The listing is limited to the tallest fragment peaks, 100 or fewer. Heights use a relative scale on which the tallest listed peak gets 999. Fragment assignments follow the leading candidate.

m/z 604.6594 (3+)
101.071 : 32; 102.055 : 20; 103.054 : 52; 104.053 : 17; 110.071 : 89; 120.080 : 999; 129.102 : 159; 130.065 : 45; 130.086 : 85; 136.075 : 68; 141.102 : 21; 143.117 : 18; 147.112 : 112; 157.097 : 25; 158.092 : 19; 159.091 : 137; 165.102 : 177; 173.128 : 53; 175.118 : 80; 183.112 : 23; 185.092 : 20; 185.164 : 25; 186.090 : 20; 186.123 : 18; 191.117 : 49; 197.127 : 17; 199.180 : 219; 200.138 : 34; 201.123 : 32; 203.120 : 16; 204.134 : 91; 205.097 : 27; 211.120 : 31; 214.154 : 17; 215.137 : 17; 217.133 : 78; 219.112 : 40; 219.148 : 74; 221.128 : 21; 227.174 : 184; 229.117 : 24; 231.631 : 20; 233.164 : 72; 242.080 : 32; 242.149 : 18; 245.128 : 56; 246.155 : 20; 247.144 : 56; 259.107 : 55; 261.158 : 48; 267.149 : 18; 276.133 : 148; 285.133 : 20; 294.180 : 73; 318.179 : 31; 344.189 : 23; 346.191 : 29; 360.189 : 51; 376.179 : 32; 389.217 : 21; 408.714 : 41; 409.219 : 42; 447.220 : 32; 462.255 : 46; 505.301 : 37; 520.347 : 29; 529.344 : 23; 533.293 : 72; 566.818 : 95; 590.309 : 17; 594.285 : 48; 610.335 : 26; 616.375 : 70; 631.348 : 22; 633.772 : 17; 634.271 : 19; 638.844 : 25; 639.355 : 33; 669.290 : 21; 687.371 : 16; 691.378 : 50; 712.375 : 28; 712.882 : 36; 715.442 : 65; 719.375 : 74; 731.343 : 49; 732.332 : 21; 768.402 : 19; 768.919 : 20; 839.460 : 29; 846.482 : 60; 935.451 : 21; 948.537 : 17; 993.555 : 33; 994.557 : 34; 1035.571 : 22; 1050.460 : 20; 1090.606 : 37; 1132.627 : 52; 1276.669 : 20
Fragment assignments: {"147.11": "y1 +K", "294.18": "y2 +F", "204.13": "y3^2 +L", "520.35": "y4 +L", "948.54": "y8", "1035.57": "y9 +S", "1132.63": "y10 +P", "566.82": "y10^2", "610.34": "y11^2 +S", "1276.67": "y12 +G", "638.84": "y12^2", "712.38": "y13^2 +F", "768.92": "y14^2 +L", "276.13": "b2 +FQ", "389.22": "b3 +L", "129.10": "y1-H2O", "130.09": "y1-NH3", "259.11": "b2-NH3", "318.18": "internal LFG", "101.07": "immonium Q", "120.08": "immonium F", "712.88": "y13^2 M+1"}
Assignment: FQLFGSPSGQKDLLFK
Confidence: confident
Chemical formula: C86H130N20O23; Monoisotopic mass: 1810.9618 Da; Error: -3.0 ppm; Share of listed intensity explained: 39%; Cleavages seen: 11 of 15; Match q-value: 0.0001; Taxon: Homo sapiens; Neutral mass: 1810.956 Da

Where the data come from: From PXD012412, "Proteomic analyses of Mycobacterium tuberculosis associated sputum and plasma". Organisms in this study: Mycobacterium tuberculosis and Homo sapiens. Proteomic survey of sputum and blood plasma from people with active tuberculosis, latent tuberculosis and healthy individuals, aiming to find biomarkers that distinguish infection outcomes. Sample details: extract: FASP tryptic digest. For digestion, trypsin was used. The mass spectrometer used was Q Exactive, with HCD as the fragmentation method.